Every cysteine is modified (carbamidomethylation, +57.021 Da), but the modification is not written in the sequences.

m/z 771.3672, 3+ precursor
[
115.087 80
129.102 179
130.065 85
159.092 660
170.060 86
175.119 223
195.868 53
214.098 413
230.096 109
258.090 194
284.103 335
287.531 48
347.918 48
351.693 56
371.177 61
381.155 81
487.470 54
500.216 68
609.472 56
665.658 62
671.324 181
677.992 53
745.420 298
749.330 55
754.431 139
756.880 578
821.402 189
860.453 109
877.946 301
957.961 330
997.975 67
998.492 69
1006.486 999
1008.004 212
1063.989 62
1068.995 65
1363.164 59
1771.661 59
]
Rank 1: WNPCLEPHRFN[Deamidated]DTEVLQR, probability 85%; or anything else, probability 15%
PTMs: deamidation on N11
Matched intensity: 71%
Cleavages seen: 8 of 17
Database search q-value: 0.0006
Labelled peaks: immonium W at 159.092, y1+ at 175.119, internal PC-CO at 230.096, internal PC at 258.090, b2-NH3+ at 284.103, internal PCL at 371.177, b3-NH3+ at 381.155, internal PCLE at 500.216, y16+++ at 671.324, y6+ at 745.420, y12++ at 756.880, y13++ at 821.402, y7+ at 860.453, y14++ at 877.946, y15++ at 957.961, y16-NH3++ at 997.975, y16++ at 1006.486

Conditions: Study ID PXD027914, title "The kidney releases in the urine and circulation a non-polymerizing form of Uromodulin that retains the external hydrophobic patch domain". Sample from Homo sapiens. Experimental condition: material: urine; method: Orbitrap Exploris 480, FAIMS 3 compensation voltages, 180 min gradient. Protease used: trypsin. Ion dissociation was performed by HCD.